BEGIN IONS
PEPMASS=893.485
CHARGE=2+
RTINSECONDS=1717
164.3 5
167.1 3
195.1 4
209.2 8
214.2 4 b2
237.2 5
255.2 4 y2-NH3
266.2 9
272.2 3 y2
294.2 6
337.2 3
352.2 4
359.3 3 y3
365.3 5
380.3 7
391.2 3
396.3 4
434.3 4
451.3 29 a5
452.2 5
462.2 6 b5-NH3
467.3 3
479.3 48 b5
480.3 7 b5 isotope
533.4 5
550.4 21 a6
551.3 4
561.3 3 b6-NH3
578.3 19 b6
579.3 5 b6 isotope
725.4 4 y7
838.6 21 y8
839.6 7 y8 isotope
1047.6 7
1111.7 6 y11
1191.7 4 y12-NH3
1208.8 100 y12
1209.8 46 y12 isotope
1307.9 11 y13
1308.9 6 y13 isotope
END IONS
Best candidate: VNAGHVPGTDLGPVISPR
Probability correct: 0.90
Modifications: none | Monoisotopic mass: 1784.9533 Da | Matched intensity: 79% | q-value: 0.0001 | Organism: Apis mellifera | Residues the ladder does not order: V1-N2, A3-H5, G8-D10, G12-I15, P17-R18

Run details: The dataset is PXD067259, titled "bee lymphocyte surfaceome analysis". This sample is of Apis mellifera origin. Experimental condition: material: hemocytes; extract: cell-surface tryptic shaving peptides. Cleavage enzyme: trypsin. Acquisition details: instrument Orbitrap Exploris 240, fragmentation HCD. Fragment tolerance: 0.5 m/z.